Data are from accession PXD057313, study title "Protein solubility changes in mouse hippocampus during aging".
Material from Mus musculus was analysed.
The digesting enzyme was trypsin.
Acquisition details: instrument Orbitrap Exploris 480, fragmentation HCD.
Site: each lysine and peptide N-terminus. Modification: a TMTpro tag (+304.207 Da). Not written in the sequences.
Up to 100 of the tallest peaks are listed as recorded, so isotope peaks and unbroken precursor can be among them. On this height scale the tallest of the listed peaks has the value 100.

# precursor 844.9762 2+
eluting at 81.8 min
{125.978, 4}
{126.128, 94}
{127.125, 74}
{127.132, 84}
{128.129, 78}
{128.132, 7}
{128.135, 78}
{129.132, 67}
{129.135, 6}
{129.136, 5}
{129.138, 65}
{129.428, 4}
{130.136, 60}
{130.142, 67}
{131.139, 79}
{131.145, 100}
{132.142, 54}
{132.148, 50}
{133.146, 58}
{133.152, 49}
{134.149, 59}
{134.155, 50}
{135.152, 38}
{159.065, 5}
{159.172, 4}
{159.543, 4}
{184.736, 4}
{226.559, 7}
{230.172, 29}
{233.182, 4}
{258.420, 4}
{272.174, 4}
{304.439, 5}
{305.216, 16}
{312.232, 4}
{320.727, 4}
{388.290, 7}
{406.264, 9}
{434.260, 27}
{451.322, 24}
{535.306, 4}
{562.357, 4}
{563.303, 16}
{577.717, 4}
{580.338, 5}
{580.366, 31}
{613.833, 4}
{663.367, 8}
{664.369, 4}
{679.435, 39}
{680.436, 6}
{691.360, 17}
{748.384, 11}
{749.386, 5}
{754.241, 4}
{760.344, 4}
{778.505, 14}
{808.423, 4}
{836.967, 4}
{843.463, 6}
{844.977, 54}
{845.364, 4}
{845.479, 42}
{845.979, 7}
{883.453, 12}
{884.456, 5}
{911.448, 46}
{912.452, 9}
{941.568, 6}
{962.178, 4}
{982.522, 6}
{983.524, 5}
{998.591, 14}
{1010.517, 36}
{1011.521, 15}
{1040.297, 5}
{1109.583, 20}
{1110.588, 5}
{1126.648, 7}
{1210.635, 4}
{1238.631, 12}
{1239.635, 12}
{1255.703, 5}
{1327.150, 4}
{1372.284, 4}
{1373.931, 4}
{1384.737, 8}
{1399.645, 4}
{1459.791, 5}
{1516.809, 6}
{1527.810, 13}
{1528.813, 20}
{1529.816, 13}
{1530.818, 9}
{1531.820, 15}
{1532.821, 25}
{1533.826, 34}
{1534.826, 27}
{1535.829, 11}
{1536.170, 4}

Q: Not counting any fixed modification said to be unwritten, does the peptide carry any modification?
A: No.

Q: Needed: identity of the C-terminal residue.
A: That is lysine (K).

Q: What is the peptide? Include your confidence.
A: EEQGYVVEK - 0.99

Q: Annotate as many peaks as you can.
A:
451.322 → y1
580.366 → y2
679.435 → y3
778.505 → y4
941.568 → y5
998.591 → y6
1126.648 → y7
1255.703 → y8
434.260 → b1
563.303 → b2
691.360 → b3
748.384 → b4
911.448 → b5
1010.517 → b6
1109.583 → b7
1238.631 → b8
562.357 → y2-H2O
406.264 → a1
535.306 → a2
663.367 → a3
883.453 → a5
982.522 → a6
1210.635 → a8
844.977 → prec 2+
305.216 → cleaved tag
126.128 → reporter
127.125 → reporter
127.132 → reporter
128.129 → reporter
128.132 → reporter
128.135 → reporter
129.132 → reporter
129.135 → reporter
129.136 → reporter
129.138 → reporter
130.136 → reporter
130.142 → reporter
131.139 → reporter
131.145 → reporter
132.142 → reporter
132.148 → reporter
133.146 → reporter
133.152 → reporter
134.149 → reporter
134.155 → reporter
135.152 → reporter
664.369 → a3 isotope
680.436 → y3 isotope
749.386 → b4 isotope
845.479 → prec 2+ isotope
845.979 → prec 2+ 2nd isotope
884.456 → a5 isotope
912.452 → b5 isotope
983.524 → a6 isotope
1011.521 → b6 isotope
1110.588 → b7 isotope
1239.635 → b8 isotope

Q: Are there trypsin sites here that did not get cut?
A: No site was missed.